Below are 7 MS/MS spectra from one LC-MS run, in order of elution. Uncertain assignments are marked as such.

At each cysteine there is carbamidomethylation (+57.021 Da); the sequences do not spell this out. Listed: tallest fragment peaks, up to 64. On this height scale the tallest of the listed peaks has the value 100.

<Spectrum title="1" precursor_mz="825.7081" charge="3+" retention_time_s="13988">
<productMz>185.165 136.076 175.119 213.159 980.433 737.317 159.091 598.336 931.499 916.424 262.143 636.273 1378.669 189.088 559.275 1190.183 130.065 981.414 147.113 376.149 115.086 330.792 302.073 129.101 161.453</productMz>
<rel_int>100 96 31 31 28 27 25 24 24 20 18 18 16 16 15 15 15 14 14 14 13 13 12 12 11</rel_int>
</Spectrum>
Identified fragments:
175.119 → y1 +R
636.273 → y5
737.317 → y6 +T
980.433 → y8 +GW
916.424 → y15(2+)
213.159 → b2 +LV
185.165 → a2
189.088 → int. TS
136.076 → imm. Y
159.091 → imm. W
Matches: {"LVSSPCCIVTSQYGWTANM[+15.9949]ER": "90%"}

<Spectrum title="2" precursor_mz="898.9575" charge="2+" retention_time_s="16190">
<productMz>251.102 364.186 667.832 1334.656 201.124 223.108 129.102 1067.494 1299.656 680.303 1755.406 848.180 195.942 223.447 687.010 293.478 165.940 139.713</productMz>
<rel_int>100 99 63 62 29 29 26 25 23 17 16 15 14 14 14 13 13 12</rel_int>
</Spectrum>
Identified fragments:
1067.494 → y11
1334.656 → y14 +PGL
667.832 → y14(2+)
251.102 → b2 +SY
364.186 → b3 +I
129.102 → y1-H2O
223.108 → a2
Matches: {"SYIVPGLGDAGDLAYGTK": "60%"}

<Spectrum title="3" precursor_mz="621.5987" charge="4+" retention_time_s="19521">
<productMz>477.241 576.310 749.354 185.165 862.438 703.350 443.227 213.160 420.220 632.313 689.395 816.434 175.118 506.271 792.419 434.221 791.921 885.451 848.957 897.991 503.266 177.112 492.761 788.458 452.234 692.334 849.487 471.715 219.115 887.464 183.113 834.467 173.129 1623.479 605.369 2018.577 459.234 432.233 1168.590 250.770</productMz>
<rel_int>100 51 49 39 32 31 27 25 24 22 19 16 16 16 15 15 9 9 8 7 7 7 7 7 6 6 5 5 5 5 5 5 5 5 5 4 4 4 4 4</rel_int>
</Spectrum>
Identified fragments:
175.118 → y1 +R
420.220 → y4 +GST
477.241 → y5 +G
576.310 → y6 +V
689.395 → y7 +L
788.458 → y8 +V
213.160 → b2 +VL
791.921 → b14(2+)
897.991 → b16(2+) +IV
459.234 → y5-H2O
185.165 → a2
792.419 → b14(2+) isotope
Matches: {"VLEDAELKKGEIQEIVLVGGSTR": "90%"}
Probable co-eluting peptide: QFIDAQVTVIGADFSPR (3+), giving y4 506.271, y6 692.334, y7 749.354, y8 862.438

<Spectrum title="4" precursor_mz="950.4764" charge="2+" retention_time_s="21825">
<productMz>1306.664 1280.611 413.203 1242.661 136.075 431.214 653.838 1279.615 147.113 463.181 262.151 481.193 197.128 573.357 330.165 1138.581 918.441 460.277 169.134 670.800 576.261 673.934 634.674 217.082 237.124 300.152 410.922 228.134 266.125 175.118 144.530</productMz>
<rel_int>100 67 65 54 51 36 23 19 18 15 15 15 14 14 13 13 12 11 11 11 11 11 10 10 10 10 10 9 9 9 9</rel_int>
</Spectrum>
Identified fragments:
147.113 → y1 +K
460.277 → y4 +AIE
573.357 → y5 +I
1138.581 → y10
1306.664 → y12 +PA
653.838 → y12(2+)
217.082 → b2 +TD
330.165 → b3 +I
431.214 → b4 +T
413.203 → b4-H2O
576.261 → b5-H2O
136.075 → imm. Y
Matches: {"TDITYPAGFM[+15.9949]DVIAIEK": "99%"}

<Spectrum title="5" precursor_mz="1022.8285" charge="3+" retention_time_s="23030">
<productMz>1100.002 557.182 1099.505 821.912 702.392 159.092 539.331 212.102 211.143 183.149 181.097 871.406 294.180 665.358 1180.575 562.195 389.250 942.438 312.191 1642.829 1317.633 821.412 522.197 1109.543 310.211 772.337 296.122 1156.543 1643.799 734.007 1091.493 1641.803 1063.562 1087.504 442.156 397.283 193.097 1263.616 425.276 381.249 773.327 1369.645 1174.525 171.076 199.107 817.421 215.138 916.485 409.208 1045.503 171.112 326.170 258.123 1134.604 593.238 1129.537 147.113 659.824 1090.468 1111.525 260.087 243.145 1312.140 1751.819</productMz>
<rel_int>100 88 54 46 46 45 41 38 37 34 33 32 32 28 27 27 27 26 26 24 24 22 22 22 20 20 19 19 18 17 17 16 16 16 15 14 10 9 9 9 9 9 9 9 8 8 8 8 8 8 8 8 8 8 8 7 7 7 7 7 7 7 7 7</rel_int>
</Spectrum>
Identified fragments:
539.331 → y5
702.392 → y6 +Y
817.421 → y7 +D
409.208 → y7(2+)
916.485 → y8 +V
1063.562 → y9 +F
1134.604 → y10 +A
1263.616 → y11 +E
1045.503 → y18(2+)
260.087 → b3 +SGD
1087.504 → y19-NH3(2+)
1174.525 → b22-NH3(2+)
Matches: {"SGDASMITLTPNKPMCVEAFVDYPPLGR": "90%"}

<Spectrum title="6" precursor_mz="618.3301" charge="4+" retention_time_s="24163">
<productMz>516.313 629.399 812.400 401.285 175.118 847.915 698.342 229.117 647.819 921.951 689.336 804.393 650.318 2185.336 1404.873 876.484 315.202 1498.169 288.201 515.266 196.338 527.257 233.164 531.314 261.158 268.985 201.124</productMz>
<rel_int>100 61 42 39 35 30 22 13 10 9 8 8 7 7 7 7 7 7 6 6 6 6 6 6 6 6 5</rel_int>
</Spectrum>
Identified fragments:
175.118 → y1 +R
288.201 → y2 +I
401.285 → y3 +L
516.313 → y4 +D
629.399 → y5 +L
315.202 → y5(2+)
647.819 → b12(2+)
698.342 → b13(2+) +T
812.400 → b15(2+) +LD
847.915 → b16(2+) +A
689.336 → b13-H2O(2+)
201.124 → int. LS
229.117 → int. LD
233.164 → int. FL-CO
261.158 → int. FL
Matches: {"AGLSSEKQEHINTLDAFLDLIR": "90%"}

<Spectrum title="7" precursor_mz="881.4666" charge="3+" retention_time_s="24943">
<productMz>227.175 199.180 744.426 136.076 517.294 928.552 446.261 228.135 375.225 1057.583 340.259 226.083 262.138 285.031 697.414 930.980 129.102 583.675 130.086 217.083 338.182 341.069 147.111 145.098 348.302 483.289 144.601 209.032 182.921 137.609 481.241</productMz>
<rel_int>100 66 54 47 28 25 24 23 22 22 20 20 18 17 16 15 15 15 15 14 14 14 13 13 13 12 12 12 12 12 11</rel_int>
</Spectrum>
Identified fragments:
147.111 → y1 +K
262.138 → y2 +D
375.225 → y3 +L
446.261 → y4 +A
517.294 → y5 +A
744.426 → y7 +VQ
928.552 → y9 +AI
1057.583 → y10 +E
227.175 → b2 +IL
340.259 → b3 +L
697.414 → b6 +LDE
129.102 → y1-H2O
130.086 → y1-NH3
199.180 → a2
217.083 → int. ES
228.135 → int. VQ
Matches: {"ILLLDEATSALDNESEAIVQAALDK": "90%"}

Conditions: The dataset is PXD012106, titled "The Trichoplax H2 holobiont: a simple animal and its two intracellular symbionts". Origin (species): Trichoplax sp. H2. Sample details: material: whole animals. The proteins were cleaved with trypsin. The mass spectrometer used was Q Exactive, with HCD as the fragmentation method.